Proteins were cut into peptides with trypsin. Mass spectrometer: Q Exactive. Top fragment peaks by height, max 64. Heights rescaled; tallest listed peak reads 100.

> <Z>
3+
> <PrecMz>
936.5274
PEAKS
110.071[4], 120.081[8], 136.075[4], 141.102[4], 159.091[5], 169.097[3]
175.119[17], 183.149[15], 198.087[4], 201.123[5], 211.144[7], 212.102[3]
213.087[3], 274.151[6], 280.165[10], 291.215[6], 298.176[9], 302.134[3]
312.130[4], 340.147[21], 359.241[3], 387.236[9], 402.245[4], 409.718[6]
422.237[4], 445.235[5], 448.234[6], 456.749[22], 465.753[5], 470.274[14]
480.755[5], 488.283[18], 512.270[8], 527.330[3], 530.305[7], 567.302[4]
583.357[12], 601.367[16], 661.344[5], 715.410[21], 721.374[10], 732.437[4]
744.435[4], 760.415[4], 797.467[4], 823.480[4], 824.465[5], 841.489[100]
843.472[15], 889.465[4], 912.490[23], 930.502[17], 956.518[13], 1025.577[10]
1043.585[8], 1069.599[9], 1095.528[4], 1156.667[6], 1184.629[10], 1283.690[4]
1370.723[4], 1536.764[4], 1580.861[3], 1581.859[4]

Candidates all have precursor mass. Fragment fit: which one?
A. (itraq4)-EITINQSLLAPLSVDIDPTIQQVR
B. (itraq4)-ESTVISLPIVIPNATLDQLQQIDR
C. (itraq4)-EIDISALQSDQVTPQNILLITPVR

Answer: A
Matched fragment ions of the b and y series: 20 for A, 2 for B and 4 for C.

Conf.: 99%
Fragment annotation:
- int(AP-CO), 141.10
- int(AP), 169.10
- y1, 175.12
- int(PL-CO), 183.15
- int(SL), 201.12
- int(PL), 211.14
- int(DP), 213.09
- b1, 274.15
- int(PLS-H2O), 280.17
- int(PLS), 298.18
- int(SVD), 302.13
- a2, 359.24
- b2, 387.24
- y3, 402.25
- b3-H2O, 470.27
- b3, 488.28
- int(PLSVD), 512.27
- y4, 530.31
- b4-H2O, 583.36
- b4, 601.37
- b5, 715.41
- y6, 744.44
- y7-H2O, 823.48
- y7-NH3, 824.47
- y7, 841.49
- b6, 843.47
- b7-H2O, 912.49
- b7, 930.50
- y8, 956.52
- b8-H2O, 1025.58
- b8, 1043.59
- y9, 1069.60
- b9, 1156.67
- y10, 1184.63
- y11, 1283.69
- y12, 1370.72
- y14, 1580.86
- y14 isotope, 1581.86